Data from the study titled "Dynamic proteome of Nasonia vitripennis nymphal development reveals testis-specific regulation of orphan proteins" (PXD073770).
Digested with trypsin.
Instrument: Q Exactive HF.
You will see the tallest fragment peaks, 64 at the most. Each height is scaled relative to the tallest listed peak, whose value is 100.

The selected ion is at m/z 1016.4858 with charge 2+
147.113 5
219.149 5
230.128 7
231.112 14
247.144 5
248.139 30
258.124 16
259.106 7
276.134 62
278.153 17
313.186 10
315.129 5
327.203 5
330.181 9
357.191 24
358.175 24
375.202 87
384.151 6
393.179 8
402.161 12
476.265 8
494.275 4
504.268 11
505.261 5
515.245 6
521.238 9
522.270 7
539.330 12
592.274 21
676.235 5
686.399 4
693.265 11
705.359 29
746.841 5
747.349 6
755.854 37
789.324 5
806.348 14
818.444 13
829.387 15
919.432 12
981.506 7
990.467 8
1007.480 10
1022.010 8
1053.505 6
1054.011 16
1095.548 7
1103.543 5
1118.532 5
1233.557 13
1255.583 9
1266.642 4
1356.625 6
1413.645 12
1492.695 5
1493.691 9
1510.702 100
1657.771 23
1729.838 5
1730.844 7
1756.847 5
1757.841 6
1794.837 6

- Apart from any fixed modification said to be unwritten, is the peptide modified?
  Yes, the peptide is modified: carbamidomethylation on C8.

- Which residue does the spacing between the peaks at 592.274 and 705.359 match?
  The spacing of 113.085 matches leucine or isoleucine (L/I), whose residue mass is 113.084.

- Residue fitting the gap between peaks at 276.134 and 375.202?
  The spacing of 99.068 matches valine (V), whose residue mass is 99.068.

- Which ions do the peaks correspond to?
  y1 147.11 | y2 278.15 | y3 393.18 | y4 521.24 | y5 592.27 | y6 705.36 | y7 818.44 | y8 981.51 | y9 1095.55 | y10 1255.58 | y11 1356.63 | y12 1413.65 | y13 1510.70 | y13(2+) 755.85 | y14 1657.77 | y14(2+) 829.39 | y15 1756.85 | b2 276.13 | b3 375.20 | b4 522.27 | y13-H2O 1492.70 | y13-H2O(2+) 746.84 | b2-H2O 258.12 | b2-NH3 259.11 | b3-H2O 357.19 | b3-NH3 358.18 | a2 248.14 | a4 494.28 | parent-H2O(2+) 1007.48 | int FV-CO 219.15 | int FV 247.14 | int LAQ 313.19 | int AQD 315.13 | int PGTC(cam)NY 693.27 | y13-H2O(2+)+i 747.35 | y15+i 1757.84

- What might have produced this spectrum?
  1) QFVFPGTC(cam)NYILAQDMK (almost certain)

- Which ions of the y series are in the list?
  y1, y2, y3, y4, y5, y6, y7, y8, y9, y10, y11, y12, y13, y14 and y15.